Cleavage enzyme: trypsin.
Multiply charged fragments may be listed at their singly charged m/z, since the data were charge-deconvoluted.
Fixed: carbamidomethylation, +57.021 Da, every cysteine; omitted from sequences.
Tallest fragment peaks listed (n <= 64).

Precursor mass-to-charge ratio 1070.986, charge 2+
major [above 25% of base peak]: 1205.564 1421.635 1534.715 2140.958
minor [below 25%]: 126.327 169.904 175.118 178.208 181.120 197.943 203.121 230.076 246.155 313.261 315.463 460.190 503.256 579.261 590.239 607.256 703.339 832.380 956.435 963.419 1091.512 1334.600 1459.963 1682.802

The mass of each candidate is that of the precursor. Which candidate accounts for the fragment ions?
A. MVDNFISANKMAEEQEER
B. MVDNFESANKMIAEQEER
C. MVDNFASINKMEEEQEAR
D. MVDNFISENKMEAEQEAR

The answer is MVDNFISENKMEAEQEAR, option D.

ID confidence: 0.99
Annotation: 175.118 y1, 203.121 a2, 230.076 internal-DN, 246.155 y2, 460.190 b4, 503.256 y4, 579.261 a5, 607.256 b5, 703.339 y6, 832.380 y7, 963.419 y8, 1091.512 y9, 1205.564 y10, 1334.600 y11, 1421.635 y12, 1534.715 y13, 2140.958 precursor